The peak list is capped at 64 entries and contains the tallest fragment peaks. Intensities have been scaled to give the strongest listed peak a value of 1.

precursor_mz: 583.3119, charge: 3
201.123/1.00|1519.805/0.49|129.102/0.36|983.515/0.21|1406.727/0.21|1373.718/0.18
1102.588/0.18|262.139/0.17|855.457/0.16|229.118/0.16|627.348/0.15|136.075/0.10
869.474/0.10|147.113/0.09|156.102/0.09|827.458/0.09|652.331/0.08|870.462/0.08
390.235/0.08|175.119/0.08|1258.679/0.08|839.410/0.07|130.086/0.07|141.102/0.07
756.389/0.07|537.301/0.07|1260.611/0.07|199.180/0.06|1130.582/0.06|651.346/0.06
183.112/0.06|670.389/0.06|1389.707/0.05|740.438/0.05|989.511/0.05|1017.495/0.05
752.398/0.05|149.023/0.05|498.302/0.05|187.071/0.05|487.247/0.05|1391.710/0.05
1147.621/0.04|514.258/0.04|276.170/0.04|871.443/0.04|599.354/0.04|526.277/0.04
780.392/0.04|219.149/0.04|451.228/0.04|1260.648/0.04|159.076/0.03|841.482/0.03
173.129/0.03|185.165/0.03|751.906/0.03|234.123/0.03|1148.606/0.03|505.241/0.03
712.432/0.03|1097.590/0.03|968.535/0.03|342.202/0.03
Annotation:
201.123	a2
1519.805	y12
129.102	y1-H2O
1406.727	y11
262.139	y2
855.457	b7
229.118	b2
147.113	y1
827.458	a7
390.235	y3
130.086	y1-NH3
537.301	y4
651.346	y5
1389.707	y11-NH3
498.302	internal ILRD
514.258	internal LRDE
276.170	internal FK
780.392	y6
505.241	internal NFKD
1097.590	b9
968.535	b8
342.202	b3
Assignment: DIILRDELENFKDK
Conf.: 99%
Modified residues: none; Theoretical neutral mass: 1746.9152 Da; Bonds covered: 9 of 13; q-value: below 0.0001; Protein match: NADH-cytochrome b5 reductase (G4LXR9); Residues: 218-231; Organism: Schistosoma mansoni; Precursor neutral mass: 1746.914 Da; Order taken from the database: D1-I2, L4-E7

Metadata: Organism: Schistosoma mansoni. The sample: material: male posterior third (back end); time: adult, 45 days after mouse infection; sex: male. Proteins were subjected to digestion with trypsin.